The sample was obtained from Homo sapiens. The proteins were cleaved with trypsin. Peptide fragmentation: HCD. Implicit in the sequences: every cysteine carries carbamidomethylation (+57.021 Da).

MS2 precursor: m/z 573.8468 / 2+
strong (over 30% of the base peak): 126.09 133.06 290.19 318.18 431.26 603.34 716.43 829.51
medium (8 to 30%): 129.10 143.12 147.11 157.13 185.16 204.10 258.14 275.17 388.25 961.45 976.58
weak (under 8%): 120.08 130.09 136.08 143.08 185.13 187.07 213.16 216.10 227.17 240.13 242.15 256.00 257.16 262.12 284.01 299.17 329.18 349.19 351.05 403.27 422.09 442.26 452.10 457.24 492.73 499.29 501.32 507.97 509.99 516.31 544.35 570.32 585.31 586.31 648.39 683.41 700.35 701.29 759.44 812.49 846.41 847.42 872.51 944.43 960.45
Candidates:
- (+42.01)-KFLLSQLQK - 60%
- K(+42.01)FLLSQLQK - 35%
Measured neutral mass: 1145.679 Da
Marked peaks (first sequence): 120.08 [Imm-F], 129.10 [y1-18], 130.09 [y1-17], 143.12 [a1], 147.11 [y1], 216.10 [int(SQ)], 227.17 [int(LL)], 242.15 [int(QL)], 257.16 [y2-18], 258.14 [y2-17], 275.17 [y2], 290.19 [a2], 318.18 [b2], 329.18 [int(LSQ)], 388.25 [y3], 403.27 [a3], 431.26 [b3], 442.26 [int(LLSQ)], 457.24 [int(SQLQ)], 499.29 [y4-17], 516.31 [y4], 544.35 [b4], 603.34 [y5], 716.43 [y6], 759.44 [b6], 812.49 [y7-17], 829.51 [y7], 976.58 [y8]